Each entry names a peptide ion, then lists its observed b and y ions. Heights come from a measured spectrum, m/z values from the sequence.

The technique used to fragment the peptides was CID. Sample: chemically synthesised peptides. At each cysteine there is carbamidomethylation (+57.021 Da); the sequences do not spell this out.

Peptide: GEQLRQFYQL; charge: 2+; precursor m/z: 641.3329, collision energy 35
260.16 [7] <y(2)>
315.13 [2] <b(3)>
423.22 [8] <y(3)>
427.73 [2] <y(6)++>
428.21 [17] <b(4)>
511.76 [15] <b(8)++>
548.30 [5] <y(8)++>
570.29 [5] <y(4)>
575.79 [100] <b(9)++>
584.32 [26] <b(5)>
612.82 [14] <y(9)++>
698.35 [6] <y(5)>
712.37 [7] <b(6)>
854.45 [14] <y(6)>
859.44 [20] <b(7)>
967.54 [2] <y(7)>
1022.51 [29] <b(8)>

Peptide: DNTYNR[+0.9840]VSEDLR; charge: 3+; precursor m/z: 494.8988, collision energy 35
175.12 [4] <y(1)>
202.12 [3] <y(3)++>
230.08 [28] <b(2)>
266.64 [3] <y(4)++>
288.20 [85] <y(2)>
310.16 [2] <y(5)++>
331.12 [13] <b(3)>
359.69 [4] <y(6)++>
383.16 [4] <b(6)++>
403.23 [4] <y(3)>
432.70 [6] <b(7)++>
438.23 [8] <y(7)++>
476.21 [40] <b(8)++>
495.25 [8] <y(8)++>
532.27 [6] <y(4)>
540.73 [2] <b(9)++>
576.79 [92] <y(9)++>
598.25 [29] <b(10)++>
619.30 [13] <y(5)>
627.31 [100] <y(10)++>
654.79 [10] <b(11)++>
684.33 [3] <y(11)++>
718.37 [2] <y(6)>
875.46 [1] <y(7)>

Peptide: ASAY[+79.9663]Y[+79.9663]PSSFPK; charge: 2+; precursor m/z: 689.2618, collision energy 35
244.17 [4] <y(2)>
391.23 [5] <y(3)>
453.19 [1] <y(7)++>
473.14 [8] <b(4)>
478.27 [5] <y(4)>
565.30 [2] <y(5)>
574.71 [23] <y(8)++>
610.23 [100] <y(9)++>
653.74 [17] <y(10)++>
662.35 [34] <y(6)>
716.17 [10] <b(5)>
813.23 [1] <b(6)>
900.26 [1] <b(7)>
905.38 [15] <y(7)>
987.29 [3] <b(8)>
1134.36 [4] <b(9)>
1148.41 [20] <y(8)>
1219.45 [3] <y(9)>
1231.41 [1] <b(10)>

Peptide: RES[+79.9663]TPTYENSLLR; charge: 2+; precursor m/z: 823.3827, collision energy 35
286.15 [15] <b(2)>
288.20 [3] <y(2)>
376.65 [3] <b(6)++>
401.29 [1] <y(3)>
453.15 [4] <b(3)>
488.32 [6] <y(4)>
554.20 [6] <b(4)>
597.31 [2] <y(10)++>
602.36 [38] <y(5)>
651.25 [4] <b(5)>
679.78 [1] <b(11)++>
731.40 [16] <y(6)>
752.30 [43] <b(6)>
894.47 [10] <y(7)>
915.36 [3] <b(7)>
995.52 [5] <y(8)>
1044.40 [13] <b(8)>
1092.57 [100] <y(9)>
1158.45 [4] <b(9)>
1193.62 [69] <y(10)>
1245.48 [4] <b(10)>
1358.56 [2] <b(11)>
1360.61 [27] <y(11)>
1471.65 [10] <b(12)>
1489.66 [4] <y(12)>

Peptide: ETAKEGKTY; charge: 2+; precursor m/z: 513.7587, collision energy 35
182.08 [26] <y(1)>
283.13 [83] <y(2)>
299.15 [15] <y(5)++>
302.13 [8] <b(3)>
363.20 [15] <y(6)++>
372.70 [13] <b(7)++>
398.71 [9] <y(7)++>
411.22 [9] <y(3)>
423.22 [73] <b(8)++>
430.23 [9] <b(4)>
449.24 [54] <y(8)++>
468.25 [47] <y(4)>
559.27 [15] <b(5)>
597.29 [17] <y(5)>
616.29 [4] <b(6)>
725.38 [22] <y(6)>
744.39 [100] <b(7)>
796.42 [31] <y(7)>
845.44 [8] <b(8)>

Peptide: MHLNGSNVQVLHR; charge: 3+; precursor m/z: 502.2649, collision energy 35
175.12 [6] <y(1)>
262.67 [4] <y(4)++>
269.11 [29] <b(2)>
312.18 [10] <y(2)>
326.70 [1] <y(5)++>
376.23 [6] <y(6)++>
377.67 [2] <b(7)++>
382.19 [10] <b(3)>
425.26 [27] <y(3)>
427.20 [11] <b(8)++>
433.25 [2] <y(7)++>
476.77 [6] <y(8)++>
491.23 [11] <b(9)++>
496.23 [100] <b(4)>
524.33 [20] <y(4)>
540.77 [4] <b(10)++>
553.26 [5] <b(5)>
562.30 [25] <y(10)++>
618.84 [98] <y(11)++>
640.29 [5] <b(6)>
652.39 [24] <y(5)>
665.84 [7] <b(12)++>
687.37 [22] <y(12)++>
751.46 [2] <y(6)>
754.33 [14] <b(7)>
853.40 [6] <b(8)>
981.46 [4] <b(9)>
1193.61 [1] <b(11)>

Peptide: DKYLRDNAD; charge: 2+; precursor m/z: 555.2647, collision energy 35
205.08 [2] <y(2)>
244.13 [10] <b(2)>
319.12 [3] <y(3)>
338.69 [1] <b(5)++>
407.19 [16] <b(3)>
434.15 [3] <y(4)>
453.23 [11] <b(7)++>
488.75 [48] <b(8)++>
497.75 [67] <y(8)++>
520.28 [12] <b(4)>
590.25 [19] <y(5)>
676.38 [13] <b(5)>
703.34 [47] <y(6)>
791.40 [18] <b(6)>
866.40 [100] <y(7)>
905.45 [4] <b(7)>
976.48 [2] <b(8)>

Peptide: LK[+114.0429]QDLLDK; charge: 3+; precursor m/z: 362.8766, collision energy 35
147.11 [5] <y(1)>
178.62 [3] <b(2)++>
188.12 [2] <y(3)++>
242.65 [5] <b(3)++>
244.66 [12] <y(4)++>
262.14 [18] <y(2)>
300.16 [6] <b(4)++>
302.17 [3] <y(5)++>
356.23 [100] <b(2)>
366.20 [2] <y(6)++>
375.22 [60] <y(3)>
413.25 [3] <b(6)++>
470.76 [20] <b(7)++>
484.29 [2] <b(3)>
487.27 [18] <y(7)++>
488.31 [8] <y(4)>
599.31 [7] <b(4)>
603.33 [4] <y(5)>
712.40 [3] <b(5)>
731.39 [2] <y(6)>

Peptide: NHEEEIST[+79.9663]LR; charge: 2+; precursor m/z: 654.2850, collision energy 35
252.11 [18] <b(2)>
288.20 [20] <y(2)>
381.15 [10] <b(3)>
464.21 [1] <y(7)++>
469.22 [2] <y(3)>
510.19 [6] <b(4)>
556.25 [11] <y(4)>
597.26 [100] <y(9)++>
639.24 [9] <b(5)>
669.33 [6] <y(5)>
752.32 [14] <b(6)>
798.38 [4] <y(6)>
839.35 [4] <b(7)>
927.42 [6] <y(7)>
1020.37 [1] <b(8)>
1056.46 [14] <y(8)>
1133.45 [2] <b(9)>

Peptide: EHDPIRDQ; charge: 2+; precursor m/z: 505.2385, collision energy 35
267.11 [38] <b(2)>
382.14 [38] <b(3)>
418.20 [15] <y(3)>
432.20 [15] <b(7)++>
440.72 [23] <y(7)++>
628.34 [100] <y(5)>
743.37 [54] <y(6)>

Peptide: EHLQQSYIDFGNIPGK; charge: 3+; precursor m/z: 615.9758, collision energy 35
204.13 [2] <y(2)>
301.19 [36] <y(3)>
366.71 [2] <y(7)++>
414.27 [2] <y(4)>
424.22 [4] <y(8)++>
443.71 [7] <b(7)++>
480.76 [7] <y(9)++>
500.25 [14] <b(8)++>
528.31 [2] <y(5)>
557.76 [11] <b(9)++>
562.29 [2] <y(10)++>
585.34 [16] <y(6)>
605.81 [2] <y(11)++>
631.30 [9] <b(10)++>
636.31 [1] <b(5)>
659.81 [3] <b(11)++>
716.83 [8] <b(12)++>
723.34 [2] <b(6)>
732.40 [8] <y(7)>
733.87 [3] <y(13)++>
773.37 [100] <b(13)++>
821.90 [4] <b(14)++>
847.43 [17] <y(8)>
850.41 [3] <b(15)++>
886.41 [8] <b(7)>
960.51 [4] <y(9)>
999.49 [2] <b(8)>
1114.52 [2] <b(9)>

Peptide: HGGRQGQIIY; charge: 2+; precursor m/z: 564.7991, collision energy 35
195.09 [1] <b(2)>
295.17 [3] <y(2)>
361.18 [14] <b(7)++>
408.21 [2] <b(4)>
417.72 [54] <b(8)++>
474.26 [100] <b(9)++>
536.27 [1] <b(5)>
721.35 [6] <b(7)>
834.43 [11] <b(8)>
934.51 [4] <y(8)>
947.52 [2] <b(9)>
991.53 [7] <y(9)>

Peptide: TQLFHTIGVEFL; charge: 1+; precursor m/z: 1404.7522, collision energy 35
490.27 [6] <b(4)>
627.32 [17] <b(5)>
677.39 [1] <y(6)>
728.37 [18] <b(6)>
841.46 [28] <b(7)>
898.48 [28] <b(8)>
915.49 [6] <y(8)>
997.55 [54] <b(9)>
1062.56 [9] <y(9)>
1126.59 [67] <b(10)>
1175.65 [2] <y(10)>
1273.66 [100] <b(11)>